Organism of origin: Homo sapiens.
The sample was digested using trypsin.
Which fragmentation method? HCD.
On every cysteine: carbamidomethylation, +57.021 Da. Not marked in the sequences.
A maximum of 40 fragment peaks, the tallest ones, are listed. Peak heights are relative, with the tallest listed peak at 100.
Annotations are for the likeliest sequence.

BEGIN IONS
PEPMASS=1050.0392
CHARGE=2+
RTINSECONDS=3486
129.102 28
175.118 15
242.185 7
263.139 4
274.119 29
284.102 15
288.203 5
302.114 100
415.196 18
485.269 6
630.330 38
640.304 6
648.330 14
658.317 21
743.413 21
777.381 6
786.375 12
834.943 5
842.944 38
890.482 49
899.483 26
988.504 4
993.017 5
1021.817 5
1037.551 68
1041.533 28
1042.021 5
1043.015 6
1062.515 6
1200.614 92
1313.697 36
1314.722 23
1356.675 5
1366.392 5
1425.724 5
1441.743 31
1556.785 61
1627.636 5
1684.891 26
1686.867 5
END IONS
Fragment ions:
* 175.118 = y1
* 242.185 = int. IK
* 274.119 = a2
* 284.102 = b2-H2O
* 288.203 = y2
* 302.114 = b2
* 415.196 = b3
* 485.269 = int. IKDQ
* 630.330 = y5
* 640.304 = b5-H2O
* 658.317 = b5
* 743.413 = y6
* 786.375 = b6
* 842.944 = y13(2+)
* 890.482 = y7
* 899.483 = y14(2+)
* 1037.551 = y8
* 1062.515 = b8
* 1200.614 = y9
* 1313.697 = y10
* 1441.743 = y11
* 1556.785 = y12
Rank 1: DWIKDQLYFFINNNIR (prob. 99%)
Monoisotopic mass: 2098.0636 Da
Species: Homo sapiens
Order not shown by the fragments: D1-W2